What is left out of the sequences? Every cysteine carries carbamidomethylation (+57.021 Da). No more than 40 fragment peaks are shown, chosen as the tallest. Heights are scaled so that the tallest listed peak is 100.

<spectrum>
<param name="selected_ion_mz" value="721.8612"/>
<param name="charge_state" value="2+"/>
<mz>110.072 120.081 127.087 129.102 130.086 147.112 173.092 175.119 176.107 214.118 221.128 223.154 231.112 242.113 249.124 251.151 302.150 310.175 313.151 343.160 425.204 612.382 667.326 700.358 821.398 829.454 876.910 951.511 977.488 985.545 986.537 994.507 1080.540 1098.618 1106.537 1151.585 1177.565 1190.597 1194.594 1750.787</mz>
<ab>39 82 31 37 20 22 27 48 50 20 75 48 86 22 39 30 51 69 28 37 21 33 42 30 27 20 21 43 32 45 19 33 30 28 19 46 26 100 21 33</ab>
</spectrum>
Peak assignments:
147.112 y(1) +K
310.175 y(2) +Y
425.204 y(3) +D
667.326 y(5) +EI
994.507 y(8) +GVK[Carbamyl]
1194.594 y(10) +AE
249.124 b(2) +FT
129.102 y(1)-H2O
130.086 y(1)-NH3
821.398 y(6)-NH3
977.488 y(8)-NH3
1106.537 y(9)-NH3
1177.565 y(10)-NH3
231.112 b(2)-H2O
302.150 b(3)-H2O
221.128 a(2)
173.092 int. TA
120.081 immonium F
Peptide matches:
#1 FTAEGVK[Carbamyl]EIDYK: 90%
Formula: C65H99N15O22
Calculated mass: 1441.7089 Da
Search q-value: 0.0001
Protein: Small ribosomal subunit protein bS18 (rpsR, Q9HUN0)
Position in protein: 13-24
Species: Pseudomonas aeruginosa
Residues whose order the peaks leave open: F1-T2, A3-E4, G5-K7, E8-I9

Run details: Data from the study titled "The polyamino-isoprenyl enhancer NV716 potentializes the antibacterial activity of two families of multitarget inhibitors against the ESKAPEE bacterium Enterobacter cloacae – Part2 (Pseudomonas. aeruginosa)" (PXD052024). Sample species: Pseudomonas aeruginosa BWHPSA046. Recorded for this sample: strain: PAO1; material: total cell lysate; extract: streptavidin enrichment of desthiobiotin-clicked proteins. Peptides were generated by digestion with trypsin. The experiment used Q Exactive Plus as its mass spectrometer. Note that fragments of known charge are reported as if singly charged.